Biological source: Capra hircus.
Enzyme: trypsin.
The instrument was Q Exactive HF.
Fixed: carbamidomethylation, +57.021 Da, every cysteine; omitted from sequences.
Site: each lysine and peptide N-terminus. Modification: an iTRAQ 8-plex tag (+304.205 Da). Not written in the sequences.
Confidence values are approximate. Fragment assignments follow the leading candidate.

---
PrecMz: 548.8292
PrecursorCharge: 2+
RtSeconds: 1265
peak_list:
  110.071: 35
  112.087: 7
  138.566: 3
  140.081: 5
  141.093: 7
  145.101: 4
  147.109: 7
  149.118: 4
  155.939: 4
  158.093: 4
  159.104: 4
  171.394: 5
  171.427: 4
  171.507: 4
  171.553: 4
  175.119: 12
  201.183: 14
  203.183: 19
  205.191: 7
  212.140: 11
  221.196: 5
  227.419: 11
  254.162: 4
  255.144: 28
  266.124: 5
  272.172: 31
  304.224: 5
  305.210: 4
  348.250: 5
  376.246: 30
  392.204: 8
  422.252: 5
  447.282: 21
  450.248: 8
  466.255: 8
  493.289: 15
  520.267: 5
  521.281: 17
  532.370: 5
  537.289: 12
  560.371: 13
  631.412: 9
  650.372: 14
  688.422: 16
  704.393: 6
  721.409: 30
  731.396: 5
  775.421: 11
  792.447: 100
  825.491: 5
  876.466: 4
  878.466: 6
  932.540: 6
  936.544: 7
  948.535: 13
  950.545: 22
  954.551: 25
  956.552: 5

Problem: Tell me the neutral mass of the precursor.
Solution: 1095.644 Da [(m/z − 1.00728) × 2].

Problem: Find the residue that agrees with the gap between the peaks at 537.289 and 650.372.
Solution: The gap is 113.083, which matches leucine or isoleucine (L/I), residue mass 113.084.

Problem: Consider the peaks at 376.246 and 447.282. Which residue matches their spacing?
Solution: The gap is 71.036, which matches alanine (A), residue mass 71.037.

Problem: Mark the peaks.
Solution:
175.12: y1
272.17: y2
466.26: y4
537.29: y5
650.37: y6
721.41: y7
376.25: b1
447.28: b2
560.37: b3
631.41: b4
688.42: b5
825.49: b6
158.09: y1-NH3
254.16: y2-H2O
255.14: y2-NH3
392.20: y3-NH3
520.27: y5-NH3
704.39: y7-NH3
348.25: a1
532.37: a3
266.12: internal AGH
110.07: imm(H)
112.09: imm(R-NH3)
305.21: intact tag

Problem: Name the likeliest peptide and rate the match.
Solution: AALAGHPR (prob. 99%)

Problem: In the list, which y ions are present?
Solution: y1, y2, y4, y5, y6 and y7.

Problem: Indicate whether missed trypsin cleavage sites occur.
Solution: None.

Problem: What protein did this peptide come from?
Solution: Platelet-activating factor acetylhydrolase IB subunit alpha1 (PAFAH1B3, A0A452FAG7), residues 161 to 168.

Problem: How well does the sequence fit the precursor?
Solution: -1.6 ppm, based on a calculated m/z of 548.8301.